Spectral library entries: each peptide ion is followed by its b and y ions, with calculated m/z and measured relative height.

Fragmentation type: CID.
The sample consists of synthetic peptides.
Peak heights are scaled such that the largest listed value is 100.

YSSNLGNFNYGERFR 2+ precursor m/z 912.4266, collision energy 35
m/z 322.187 ab 55 assignment y2+
m/z 338.135 ab 4 assignment b3+
m/z 452.178 ab 15 assignment b4+
m/z 471.233 ab 3 assignment y7++
m/z 478.288 ab 100 assignment y3+
m/z 544.767 ab 15 assignment y8++
m/z 565.262 ab 25 assignment b5+
m/z 601.789 ab 15 assignment y9++
m/z 607.331 ab 7 assignment y4+
m/z 622.283 ab 20 assignment b6+
m/z 630.299 ab 67 assignment y10++
m/z 664.353 ab 32 assignment y5+
m/z 686.841 ab 73 assignment y11++
m/z 736.326 ab 19 assignment b7+
m/z 743.863 ab 63 assignment y12++
m/z 787.379 ab 84 assignment y13++
m/z 825.371 ab 6 assignment b14++
m/z 827.416 ab 54 assignment y6+
m/z 830.895 ab 50 assignment y14++
m/z 883.394 ab 28 assignment b8+
m/z 941.459 ab 29 assignment y7+
m/z 997.437 ab 10 assignment b9+
m/z 1088.527 ab 32 assignment y8+
m/z 1160.501 ab 17 assignment b10+
m/z 1202.570 ab 15 assignment y9+
m/z 1217.522 ab 31 assignment b11+
m/z 1259.592 ab 49 assignment y10+
m/z 1346.565 ab 21 assignment b12+
m/z 1372.676 ab 6 assignment y11+
m/z 1486.719 ab 7 assignment y12+
m/z 1502.666 ab 58 assignment b13+
m/z 1573.751 ab 3 assignment y13+
m/z 1649.734 ab 65 assignment b14+
m/z 1660.783 ab 1 assignment y14+

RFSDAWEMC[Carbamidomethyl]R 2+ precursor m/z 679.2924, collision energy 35
m/z 289.140 ab 1 assignment b5++
m/z 304.177 ab 1 assignment b2+
m/z 335.150 ab 1 assignment y2+
m/z 382.180 ab 1 assignment b6++
m/z 391.160 ab 2 assignment y5++
m/z 391.209 ab 2 assignment b3+
m/z 426.678 ab 1 assignment y6++
m/z 446.701 ab 1 assignment b7++
m/z 466.190 ab 19 assignment y3+
m/z 484.192 ab 1 assignment y7++
m/z 506.236 ab 80 assignment b4+
m/z 512.221 ab 1 assignment b8++
m/z 527.708 ab 1 assignment y8++
m/z 577.273 ab 5 assignment b5+
m/z 592.237 ab 1 assignment b9++
m/z 595.233 ab 4 assignment y4+
m/z 601.242 ab 1 assignment y9++
m/z 763.352 ab 9 assignment b6+
m/z 781.312 ab 4 assignment y5+
m/z 852.349 ab 100 assignment y6+
m/z 892.395 ab 30 assignment b7+
m/z 967.376 ab 2 assignment y7+
m/z 1023.435 ab 11 assignment b8+
m/z 1054.408 ab 6 assignment y8+
m/z 1183.466 ab 6 assignment b9+
m/z 1201.476 ab 13 assignment y9+

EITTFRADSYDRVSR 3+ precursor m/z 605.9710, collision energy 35
m/z 175.119 ab 1 assignment y1+
m/z 181.113 ab 1 assignment y3++
m/z 243.134 ab 1 assignment b2+
m/z 259.164 ab 14 assignment y4++
m/z 262.151 ab 1 assignment y2+
m/z 316.677 ab 1 assignment y5++
m/z 344.182 ab 1 assignment b3+
m/z 361.219 ab 3 assignment y3+
m/z 398.209 ab 1 assignment y6++
m/z 410.222 ab 1 assignment b7++
m/z 441.725 ab 100 assignment y7++
m/z 445.229 ab 1 assignment b4+
m/z 467.735 ab 1 assignment b8++
m/z 499.239 ab 2 assignment y8++
m/z 511.251 ab 1 assignment b9++
m/z 517.320 ab 1 assignment y4+
m/z 534.757 ab 2 assignment y9++
m/z 592.298 ab 1 assignment b5+
m/z 612.808 ab 1 assignment y10++
m/z 632.347 ab 1 assignment y5+
m/z 650.296 ab 1 assignment b11++
m/z 686.342 ab 1 assignment y11++
m/z 728.347 ab 6 assignment b12++
m/z 736.866 ab 1 assignment y12++
m/z 748.399 ab 2 assignment b6+
m/z 777.881 ab 1 assignment b13++
m/z 787.390 ab 5 assignment y13++
m/z 795.411 ab 1 assignment y6+
m/z 819.436 ab 1 assignment b7+
m/z 821.397 ab 5 assignment b14++
m/z 882.443 ab 1 assignment y7+
m/z 934.463 ab 29 assignment b8+
m/z 997.470 ab 1 assignment y8+
m/z 1021.495 ab 1 assignment b9+
m/z 1068.507 ab 1 assignment y9+
m/z 1184.558 ab 1 assignment b10+
m/z 1299.585 ab 3 assignment b11+

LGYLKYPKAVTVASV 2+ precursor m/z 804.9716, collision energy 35
m/z 276.155 ab 3 assignment y3+
m/z 334.176 ab 48 assignment b3+
m/z 375.224 ab 2 assignment y4+
m/z 387.740 ab 1 assignment y8++
m/z 418.239 ab 1 assignment b7++
m/z 436.266 ab 1 assignment y9++
m/z 447.260 ab 30 assignment b4+
m/z 476.271 ab 7 assignment y5+
m/z 482.287 ab 1 assignment b8++
m/z 517.798 ab 4 assignment y10++
m/z 517.805 ab 4 assignment b9++
m/z 567.340 ab 11 assignment b10++
m/z 575.340 ab 30 assignment y6+
m/z 575.355 ab 30 assignment b5+
m/z 581.845 ab 2 assignment y11++
m/z 617.863 ab 18 assignment b11++
m/z 638.387 ab 7 assignment y12++
m/z 646.377 ab 20 assignment y7+
m/z 667.398 ab 57 assignment b12++
m/z 702.916 ab 100 assignment b13++
m/z 719.919 ab 8 assignment y13++
m/z 738.419 ab 98 assignment b6+
m/z 746.432 ab 99 assignment b14++
m/z 748.430 ab 7 assignment y14++
m/z 774.472 ab 8 assignment y8+
m/z 835.471 ab 8 assignment b7+
m/z 871.525 ab 81 assignment y9+
m/z 963.566 ab 9 assignment b8+
m/z 1034.588 ab 98 assignment y10+
m/z 1034.603 ab 98 assignment b9+
m/z 1133.672 ab 53 assignment b10+
m/z 1162.683 ab 26 assignment y11+
m/z 1234.719 ab 18 assignment b11+
m/z 1275.767 ab 5 assignment y12+
m/z 1333.788 ab 17 assignment b12+
m/z 1404.825 ab 10 assignment b13+
m/z 1438.830 ab 1 assignment y13+

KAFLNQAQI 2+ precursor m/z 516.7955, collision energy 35
m/z 200.139 ab 8 assignment b2+
m/z 260.160 ab 17 assignment y2+
m/z 287.671 ab 1 assignment b5++
m/z 331.198 ab 9 assignment y3+
m/z 347.208 ab 9 assignment b3+
m/z 451.248 ab 100 assignment b8++
m/z 459.256 ab 8 assignment y4+
m/z 460.292 ab 51 assignment b4+
m/z 573.299 ab 20 assignment y5+
m/z 574.335 ab 25 assignment b5+
m/z 686.383 ab 8 assignment y6+
m/z 702.393 ab 30 assignment b6+
m/z 773.430 ab 63 assignment b7+
m/z 833.452 ab 5 assignment y7+
m/z 901.489 ab 54 assignment b8+

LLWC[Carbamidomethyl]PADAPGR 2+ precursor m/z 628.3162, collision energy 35
m/z 227.175 ab 4 assignment b2+
m/z 232.140 ab 1 assignment y2+
m/z 258.132 ab 1 assignment y5++
m/z 329.193 ab 14 assignment y3+
m/z 342.177 ab 1 assignment y7++
m/z 400.230 ab 18 assignment y4+
m/z 413.255 ab 10 assignment b3+
m/z 422.193 ab 6 assignment y8++
m/z 515.232 ab 85 assignment y9++
m/z 515.257 ab 85 assignment y5+
m/z 571.774 ab 6 assignment y10++
m/z 573.285 ab 31 assignment b4+
m/z 586.294 ab 3 assignment y6+
m/z 670.338 ab 1 assignment b5+
m/z 683.347 ab 100 assignment y7+
m/z 741.375 ab 3 assignment b6+
m/z 843.378 ab 38 assignment y8+
m/z 856.402 ab 10 assignment b7+
m/z 927.439 ab 11 assignment b8+
m/z 1024.492 ab 1 assignment b9+
m/z 1029.457 ab 20 assignment y9+
m/z 1081.514 ab 1 assignment b10+
m/z 1142.541 ab 1 assignment y10+

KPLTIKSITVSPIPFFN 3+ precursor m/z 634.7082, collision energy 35
m/z 226.155 ab 1 assignment b2+
m/z 277.189 ab 1 assignment b5++
m/z 280.129 ab 4 assignment y2+
m/z 339.239 ab 1 assignment b3+
m/z 341.237 ab 1 assignment b6++
m/z 384.753 ab 1 assignment b7++
m/z 427.198 ab 1 assignment y3+
m/z 440.287 ab 1 assignment b4+
m/z 441.295 ab 1 assignment b8++
m/z 491.818 ab 1 assignment b9++
m/z 524.250 ab 31 assignment y4+
m/z 541.353 ab 7 assignment b10++
m/z 553.371 ab 1 assignment b5+
m/z 584.869 ab 2 assignment b11++
m/z 637.334 ab 1 assignment y5+
m/z 675.377 ab 1 assignment y12++
m/z 681.466 ab 1 assignment b6+
m/z 689.937 ab 100 assignment b13++
m/z 734.387 ab 1 assignment y6+
m/z 738.463 ab 2 assignment b14++
m/z 768.498 ab 1 assignment b7+
m/z 782.443 ab 1 assignment y14++
m/z 811.998 ab 41 assignment b15++
m/z 821.419 ab 5 assignment y7+
m/z 881.582 ab 1 assignment b8+
m/z 885.532 ab 74 assignment b16++
m/z 920.488 ab 1 assignment y8+
m/z 982.630 ab 1 assignment b9+
m/z 1021.535 ab 1 assignment y9+
m/z 1081.698 ab 1 assignment b10+
m/z 1168.730 ab 1 assignment b11+
m/z 1221.651 ab 1 assignment y11+
m/z 1265.783 ab 1 assignment b12+
m/z 1378.867 ab 1 assignment b13+

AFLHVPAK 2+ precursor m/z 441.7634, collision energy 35
m/z 147.113 ab 8 assignment y1+
m/z 218.150 ab 5 assignment y2+
m/z 219.113 ab 46 assignment b2+
m/z 235.132 ab 1 assignment b4++
m/z 276.169 ab 12 assignment y5++
m/z 315.203 ab 66 assignment y3+
m/z 332.711 ab 100 assignment y6++
m/z 368.711 ab 1 assignment b7++
m/z 406.245 ab 38 assignment y7++
m/z 414.271 ab 48 assignment y4+
m/z 469.256 ab 25 assignment b4+
m/z 551.330 ab 83 assignment y5+
m/z 568.324 ab 61 assignment b5+
m/z 664.414 ab 89 assignment y6+
m/z 665.377 ab 31 assignment b6+
m/z 736.414 ab 30 assignment b7+
m/z 811.482 ab 1 assignment y7+

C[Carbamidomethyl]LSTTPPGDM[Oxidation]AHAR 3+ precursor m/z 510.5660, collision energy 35
m/z 175.119 ab 1 assignment y1+
m/z 192.111 ab 1 assignment y3++
m/z 246.156 ab 23 assignment y2+
m/z 274.122 ab 15 assignment b2+
m/z 301.147 ab 2 assignment y5++
m/z 358.661 ab 1 assignment y6++
m/z 361.154 ab 7 assignment b3+
m/z 383.215 ab 1 assignment y3+
m/z 387.172 ab 1 assignment y7++
m/z 435.698 ab 3 assignment y8++
m/z 454.252 ab 4 assignment y4+
m/z 462.202 ab 3 assignment b4+
m/z 484.224 ab 88 assignment y9++
m/z 534.748 ab 20 assignment y10++
m/z 563.249 ab 4 assignment b5+
m/z 585.272 ab 12 assignment y11++
m/z 601.287 ab 3 assignment y5+
m/z 628.788 ab 100 assignment y12++
m/z 642.771 ab 2 assignment b12++
m/z 660.302 ab 1 assignment b6+
m/z 678.290 ab 1 assignment b13++
m/z 685.330 ab 2 assignment y13++
m/z 716.314 ab 2 assignment y6+
m/z 757.355 ab 1 assignment b7+
m/z 773.336 ab 1 assignment y7+
m/z 814.376 ab 1 assignment b8+
m/z 870.389 ab 3 assignment y8+
m/z 929.403 ab 1 assignment b9+
m/z 967.441 ab 2 assignment y9+
m/z 1068.489 ab 1 assignment y10+
m/z 1076.439 ab 1 assignment b10+
m/z 1147.476 ab 1 assignment b11+
m/z 1256.569 ab 1 assignment y12+

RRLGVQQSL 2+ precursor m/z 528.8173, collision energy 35
m/z 219.134 ab 24 assignment y2+
m/z 242.161 ab 3 assignment b4++
m/z 291.695 ab 2 assignment b5++
m/z 313.210 ab 8 assignment b2+
m/z 347.193 ab 29 assignment y3+
m/z 355.725 ab 31 assignment b6++
m/z 419.754 ab 53 assignment b7++
m/z 426.294 ab 10 assignment b3+
m/z 450.767 ab 10 assignment y8++
m/z 463.270 ab 100 assignment b8++
m/z 475.251 ab 10 assignment y4+
m/z 483.315 ab 15 assignment b4+
m/z 574.320 ab 1 assignment y5+
m/z 582.383 ab 7 assignment b5+
m/z 631.341 ab 4 assignment y6+
m/z 710.442 ab 6 assignment b6+
m/z 744.425 ab 9 assignment y7+
m/z 838.501 ab 21 assignment b7+
m/z 900.526 ab 11 assignment y8+
m/z 925.533 ab 5 assignment b8+

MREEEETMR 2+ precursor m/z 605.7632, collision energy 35
m/z 175.119 ab 13 assignment y1+
m/z 288.149 ab 21 assignment b2+
m/z 306.159 ab 15 assignment y2+
m/z 338.142 ab 1 assignment b5++
m/z 397.671 ab 1 assignment y6++
m/z 407.207 ab 89 assignment y3+
m/z 417.191 ab 14 assignment b3+
m/z 453.187 ab 4 assignment b7++
m/z 536.250 ab 89 assignment y4+
m/z 540.243 ab 14 assignment y8++
m/z 546.234 ab 56 assignment b4+
m/z 665.292 ab 69 assignment y5+
m/z 675.277 ab 79 assignment b5+
m/z 794.335 ab 40 assignment y6+
m/z 804.319 ab 100 assignment b6+
m/z 905.367 ab 71 assignment b7+
m/z 923.378 ab 92 assignment y7+
m/z 1036.407 ab 50 assignment b8+
m/z 1079.479 ab 1 assignment y8+

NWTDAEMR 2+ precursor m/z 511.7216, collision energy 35
m/z 175.119 ab 1 assignment y1+
m/z 301.130 ab 38 assignment b2+
m/z 306.159 ab 5 assignment y2+
m/z 311.137 ab 1 assignment y5++
m/z 402.177 ab 5 assignment b3+
m/z 435.202 ab 4 assignment y3+
m/z 454.700 ab 7 assignment y7++
m/z 506.239 ab 3 assignment y4+
m/z 517.204 ab 1 assignment b4+
m/z 588.241 ab 1 assignment b5+
m/z 621.266 ab 17 assignment y5+
m/z 717.284 ab 2 assignment b6+
m/z 722.314 ab 100 assignment y6+
m/z 848.324 ab 1 assignment b7+
m/z 908.393 ab 1 assignment y7+

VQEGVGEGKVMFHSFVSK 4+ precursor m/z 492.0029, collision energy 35
m/z 147.113 ab 1 assignment y1+
m/z 167.110 ab 1 assignment y3++
m/z 228.134 ab 9 assignment b2+
m/z 234.145 ab 1 assignment y2+
m/z 235.462 ab 1 assignment y6+++
m/z 284.160 ab 1 assignment y5++
m/z 328.165 ab 1 assignment y8+++
m/z 333.213 ab 1 assignment y3+
m/z 352.690 ab 1 assignment y6++
m/z 357.177 ab 2 assignment b3+
m/z 361.188 ab 1 assignment y9+++
m/z 403.886 ab 1 assignment y10+++
m/z 414.198 ab 2 assignment b4+
m/z 422.894 ab 9 assignment y11+++
m/z 426.224 ab 1 assignment y7++
m/z 442.727 ab 1 assignment b9++
m/z 465.908 ab 1 assignment y12+++
m/z 480.282 ab 8 assignment y4+
m/z 484.915 ab 5 assignment y13+++
m/z 492.261 ab 1 assignment b10++
m/z 495.910 ab 1 assignment b14+++
m/z 513.267 ab 3 assignment b5+
m/z 517.938 ab 3 assignment y14+++
m/z 536.945 ab 22 assignment y15+++
m/z 541.279 ab 3 assignment y9++
m/z 544.933 ab 1 assignment b15+++
m/z 557.782 ab 1 assignment b11++
m/z 567.314 ab 7 assignment y5+
m/z 570.288 ab 1 assignment b6+
m/z 577.956 ab 2 assignment b16+++
m/z 579.959 ab 100 assignment y16+++
m/z 605.326 ab 1 assignment y10++
m/z 622.645 ab 18 assignment y17+++
m/z 631.316 ab 1 assignment b12++
m/z 633.837 ab 4 assignment y11++
m/z 698.358 ab 2 assignment y12++
m/z 699.331 ab 1 assignment b7+
m/z 704.373 ab 1 assignment y6+
m/z 726.869 ab 8 assignment y13++
m/z 756.352 ab 1 assignment b8+
m/z 776.403 ab 1 assignment y14++
m/z 804.914 ab 1 assignment y15++
m/z 816.896 ab 1 assignment b15++
m/z 851.441 ab 1 assignment y7+
m/z 866.430 ab 1 assignment b16++
m/z 869.435 ab 1 assignment y16++
m/z 884.447 ab 1 assignment b9+
m/z 982.482 ab 1 assignment y8+
m/z 983.516 ab 1 assignment b10+
m/z 1081.550 ab 1 assignment y9+

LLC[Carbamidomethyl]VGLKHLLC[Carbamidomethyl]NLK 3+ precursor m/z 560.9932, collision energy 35
m/z 227.175 ab 6 assignment b2+
m/z 260.197 ab 1 assignment y2+
m/z 324.181 ab 1 assignment y5++
m/z 374.240 ab 1 assignment y3+
m/z 380.723 ab 1 assignment y6++
m/z 387.206 ab 6 assignment b3+
m/z 449.252 ab 6 assignment y7++
m/z 461.271 ab 2 assignment b8++
m/z 486.274 ab 6 assignment b4+
m/z 513.300 ab 2 assignment y8++
m/z 517.813 ab 6 assignment b9++
m/z 534.270 ab 5 assignment y4+
m/z 543.296 ab 5 assignment b5+
m/z 569.842 ab 1 assignment y9++
m/z 574.355 ab 2 assignment b10++
m/z 598.353 ab 18 assignment y10++
m/z 647.354 ab 19 assignment y5+
m/z 647.887 ab 19 assignment y11++
m/z 656.380 ab 1 assignment b6+
m/z 711.391 ab 1 assignment b12++
m/z 727.902 ab 100 assignment y12++
m/z 760.439 ab 4 assignment y6+
m/z 767.933 ab 4 assignment b13++
m/z 784.444 ab 14 assignment y13++
m/z 784.475 ab 14 assignment b7+
m/z 897.497 ab 3 assignment y7+
m/z 921.534 ab 1 assignment b8+
m/z 1025.592 ab 1 assignment y8+
m/z 1034.618 ab 1 assignment b9+
m/z 1138.677 ab 1 assignment y9+
m/z 1147.702 ab 1 assignment b10+
m/z 1195.698 ab 1 assignment y10+